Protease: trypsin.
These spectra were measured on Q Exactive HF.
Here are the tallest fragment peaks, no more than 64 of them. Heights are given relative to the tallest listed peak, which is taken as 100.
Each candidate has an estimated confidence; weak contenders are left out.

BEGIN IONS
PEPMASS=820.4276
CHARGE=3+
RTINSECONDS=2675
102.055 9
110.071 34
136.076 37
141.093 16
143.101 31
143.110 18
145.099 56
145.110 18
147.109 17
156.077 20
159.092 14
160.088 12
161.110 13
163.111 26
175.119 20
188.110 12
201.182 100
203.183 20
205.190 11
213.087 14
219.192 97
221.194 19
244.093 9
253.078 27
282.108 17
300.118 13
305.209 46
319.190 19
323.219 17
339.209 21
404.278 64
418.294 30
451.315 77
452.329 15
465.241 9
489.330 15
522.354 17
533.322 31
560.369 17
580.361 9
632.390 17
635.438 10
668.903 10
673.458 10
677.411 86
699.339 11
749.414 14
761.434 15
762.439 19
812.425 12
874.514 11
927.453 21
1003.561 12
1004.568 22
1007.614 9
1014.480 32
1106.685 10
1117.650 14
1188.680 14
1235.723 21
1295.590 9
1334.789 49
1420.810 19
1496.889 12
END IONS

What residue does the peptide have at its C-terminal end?
K (lysine).

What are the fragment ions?
451.315	y1 +K(+304.21)
580.361	y2 +E
677.411	y3 +P
339.209	y3 2+
465.241	b1 +(+304.21)-C(+57.02)
699.339	b3 +FS
812.425	b4 +I
927.453	b5 +D
1014.480	b6 +S
1295.590	b9-H2O
102.055	immonium E
305.209	intact tag

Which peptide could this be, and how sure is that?
#1 (+304.21)-C(+57.02)FSIDSPDSLENIPEK(+304.21) [99%]

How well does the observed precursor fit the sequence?
+4.0 ppm, based on a calculated m/z of 820.4243.